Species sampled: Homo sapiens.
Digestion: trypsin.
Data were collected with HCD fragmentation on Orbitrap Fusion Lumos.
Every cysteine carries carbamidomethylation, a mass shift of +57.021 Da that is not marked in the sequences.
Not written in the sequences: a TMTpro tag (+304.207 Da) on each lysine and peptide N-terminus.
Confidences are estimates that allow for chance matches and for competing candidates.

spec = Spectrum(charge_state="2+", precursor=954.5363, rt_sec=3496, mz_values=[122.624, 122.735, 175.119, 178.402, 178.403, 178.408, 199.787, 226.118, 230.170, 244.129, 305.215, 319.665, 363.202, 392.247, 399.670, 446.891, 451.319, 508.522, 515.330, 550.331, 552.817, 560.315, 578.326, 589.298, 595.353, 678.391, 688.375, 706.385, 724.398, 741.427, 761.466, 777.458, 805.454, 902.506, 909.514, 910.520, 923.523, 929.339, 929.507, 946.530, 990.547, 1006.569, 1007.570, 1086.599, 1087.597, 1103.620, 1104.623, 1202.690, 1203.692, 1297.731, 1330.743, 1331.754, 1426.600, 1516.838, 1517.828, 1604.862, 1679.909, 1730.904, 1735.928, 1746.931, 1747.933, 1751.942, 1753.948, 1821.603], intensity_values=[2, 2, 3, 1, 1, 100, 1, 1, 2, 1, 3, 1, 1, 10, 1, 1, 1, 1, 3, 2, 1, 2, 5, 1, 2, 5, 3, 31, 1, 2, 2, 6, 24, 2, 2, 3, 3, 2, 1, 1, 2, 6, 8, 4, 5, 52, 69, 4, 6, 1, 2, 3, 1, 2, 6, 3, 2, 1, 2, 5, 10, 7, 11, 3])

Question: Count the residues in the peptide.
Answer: Residues: 14.

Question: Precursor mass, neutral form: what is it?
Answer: In daltons, 1907.058, from (m/z − 1.00728) × 2.

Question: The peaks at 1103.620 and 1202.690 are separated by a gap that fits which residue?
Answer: The observed gap, 99.070, agrees with the residue mass of valine (V), 99.068.

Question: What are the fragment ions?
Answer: y1 = 175.12, y4 = 515.33, y6 = 741.43, y8 = 909.51, y9 = 1006.57, y10 = 1103.62, y11 = 1202.69, y12 = 1330.74, y13 = 1516.84, b1 = 392.25, b2 = 578.33, b3 = 706.39, b4 = 805.45, b5 = 902.51, y6-17 = 724.40, y10-17 = 1086.60, b2-18 = 560.32, b3-18 = 688.38, a2 = 550.33, a3 = 678.39, a4 = 777.46, internal PPPA = 363.20, internal PPPAPE = 589.30, tag ion = 305.22, y10-17 M+1 = 1087.60, y10 M+1 = 1104.62

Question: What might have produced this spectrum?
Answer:
1. SWQVPPPAPEVQIR	almost certain, 99%

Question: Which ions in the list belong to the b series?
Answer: b1, b2, b3, b4 and b5.

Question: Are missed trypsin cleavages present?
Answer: None were missed.

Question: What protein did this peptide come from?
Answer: BRISC and BRCA1-A complex member 1 (BABAM1, Q9NWV8), residues 72 to 85.

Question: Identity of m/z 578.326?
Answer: The peak at m/z 578.326 is the ion b2, which here means the first 2 residues (SW), charge 1+.